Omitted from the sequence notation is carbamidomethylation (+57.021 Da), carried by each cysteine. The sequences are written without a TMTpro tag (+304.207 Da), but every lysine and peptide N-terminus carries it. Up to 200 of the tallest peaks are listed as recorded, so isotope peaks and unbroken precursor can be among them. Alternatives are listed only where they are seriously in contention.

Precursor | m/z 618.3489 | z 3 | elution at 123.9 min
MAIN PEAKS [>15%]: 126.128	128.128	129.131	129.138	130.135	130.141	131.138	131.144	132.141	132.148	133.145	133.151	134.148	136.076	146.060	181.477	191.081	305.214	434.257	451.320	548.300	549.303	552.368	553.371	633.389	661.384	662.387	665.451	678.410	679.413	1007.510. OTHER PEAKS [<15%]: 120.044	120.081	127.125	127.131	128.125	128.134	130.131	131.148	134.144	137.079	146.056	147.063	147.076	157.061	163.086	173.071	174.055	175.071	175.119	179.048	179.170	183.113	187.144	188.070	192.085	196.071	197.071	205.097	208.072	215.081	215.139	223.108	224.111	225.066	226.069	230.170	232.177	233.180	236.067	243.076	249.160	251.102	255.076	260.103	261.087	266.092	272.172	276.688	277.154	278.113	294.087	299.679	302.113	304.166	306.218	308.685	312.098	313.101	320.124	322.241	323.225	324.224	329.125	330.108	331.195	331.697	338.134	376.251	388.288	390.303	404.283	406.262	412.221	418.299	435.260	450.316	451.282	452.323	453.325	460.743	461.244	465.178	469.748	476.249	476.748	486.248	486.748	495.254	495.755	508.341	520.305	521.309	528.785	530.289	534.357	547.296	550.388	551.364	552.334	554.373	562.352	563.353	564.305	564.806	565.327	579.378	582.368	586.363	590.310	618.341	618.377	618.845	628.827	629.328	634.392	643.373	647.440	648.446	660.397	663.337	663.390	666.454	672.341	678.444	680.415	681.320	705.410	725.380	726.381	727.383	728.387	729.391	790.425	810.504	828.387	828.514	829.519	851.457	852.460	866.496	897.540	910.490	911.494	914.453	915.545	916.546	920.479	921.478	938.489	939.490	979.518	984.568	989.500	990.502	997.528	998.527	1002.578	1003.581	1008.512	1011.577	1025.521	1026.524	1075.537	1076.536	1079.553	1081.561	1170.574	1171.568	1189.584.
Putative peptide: ENLW(kyn)SSYLTK [good]
PTMs: oxidation to kynurenine on W4
Formula: C72[13C]14H135N15[15N]4O25
Explained intensity: 74%
Cleavages seen: 9 of 9
Measured neutral mass: 1852.025 Da
Order not fixed by the main ion series: none
Identified fragments:
126.128	reporter
127.125	reporter
127.131	reporter
128.125	reporter
128.128	reporter
128.134	reporter
129.131	reporter
129.138	reporter
130.131	reporter
130.135	reporter
130.141	reporter
131.138	reporter
131.144	reporter
131.148	reporter
132.141	reporter
132.148	reporter
133.145	reporter
133.151	reporter
134.144	reporter
134.148	reporter
136.076	immonium Y
137.079	immonium Y M+1
147.076	internal SS-CO
157.061	internal SS-H2O
175.071	internal SS
187.144	internal LT-CO
215.139	internal LT
223.108	internal SY-CO
224.111	internal SY-CO M+1
249.160	internal YL-CO
251.102	internal SY
260.103	internal W(kyn)S-H2O
276.688	y2++
277.154	internal YL
278.113	internal W(kyn)S
304.166	internal LW(kyn)
305.214	cleaved tag
306.218	cleaved tag M+1
320.124	internal SSY-H2O
324.224	y3-H2O++
338.134	internal SSY
406.262	a1
434.257	b1
435.260	b1 M+1
451.320	y1
452.323	y1 M+1
453.325	y1 M+2
520.305	a2
521.309	a2 M+1
530.289	b2-H2O
534.357	y2-H2O
548.300	b2
549.303	b2 M+1
552.368	y2
553.371	y2 M+1
554.373	y2 M+2
633.389	a3
634.392	a3 M+1
643.373	b3-H2O
647.440	y3-H2O
648.446	y3-H2O M+1
661.384	b3
662.387	b3 M+1
663.390	b3 M+2
665.451	y3
666.454	y3 M+1
810.504	y4-H2O
828.514	y4
829.519	y4 M+1
851.457	b4
852.460	b4 M+1
897.540	y5-H2O
910.490	a5
911.494	a5 M+1
915.545	y5
916.546	y5 M+1
920.479	b5-H2O
921.478	b5-H2O M+1
938.489	b5
939.490	b5 M+1
984.568	y6-H2O
997.528	a6
998.527	a6 M+1
1002.578	y6
1003.581	y6 M+1
1007.510	b6-H2O
1008.512	b6-H2O M+1
1025.521	b6
1026.524	b6 M+1
1170.574	b7-H2O
1171.568	b7-NH3

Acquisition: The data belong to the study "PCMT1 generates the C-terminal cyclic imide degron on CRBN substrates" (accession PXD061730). Organisms in this study: Homo sapiens and Mus musculus. Conditions of this sample: run type: fraction series; material: hippocampus; tmt channels: wild type and Crbn knockout mice (4 each); fraction: 4. Digestion enzyme: trypsin. Acquired on Orbitrap Eclipse with HCD.